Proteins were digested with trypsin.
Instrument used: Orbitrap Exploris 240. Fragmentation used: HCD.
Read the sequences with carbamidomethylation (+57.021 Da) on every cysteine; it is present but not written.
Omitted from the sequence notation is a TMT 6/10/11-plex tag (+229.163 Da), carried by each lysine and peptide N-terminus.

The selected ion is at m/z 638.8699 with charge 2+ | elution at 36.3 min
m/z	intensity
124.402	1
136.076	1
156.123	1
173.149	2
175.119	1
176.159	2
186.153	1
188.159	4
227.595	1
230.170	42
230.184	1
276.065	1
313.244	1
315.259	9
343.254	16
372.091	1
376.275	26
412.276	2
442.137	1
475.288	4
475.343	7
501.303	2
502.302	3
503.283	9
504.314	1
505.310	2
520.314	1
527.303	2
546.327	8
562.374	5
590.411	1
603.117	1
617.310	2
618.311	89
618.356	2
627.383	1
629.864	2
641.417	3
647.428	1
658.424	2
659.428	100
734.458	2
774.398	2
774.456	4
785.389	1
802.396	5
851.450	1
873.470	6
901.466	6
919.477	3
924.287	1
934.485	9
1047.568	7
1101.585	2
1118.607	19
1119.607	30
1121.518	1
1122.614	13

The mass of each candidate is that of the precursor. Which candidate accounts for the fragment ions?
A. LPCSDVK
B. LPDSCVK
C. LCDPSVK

Best fit: C
Per candidate, the matched b and y ions number 6 for A, 6 for B and 11 for C.

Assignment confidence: 0.99
Peak labels:
m/z 659.43: y4
m/z 618.31: b3
m/z 230.17: tag ion
m/z 376.28: y1
m/z 343.25: b1
m/z 503.28: b2
m/z 934.49: y6
m/z 315.26: a1
m/z 475.34: y2
m/z 873.47: a6
m/z 901.47: b6
m/z 802.40: b5
m/z 562.37: y3
m/z 774.46: y5
m/z 475.29: a2
m/z 641.42: y4-H2O
m/z 629.86: prec-H2O++
m/z 774.40: a5
m/z 276.07: CD internal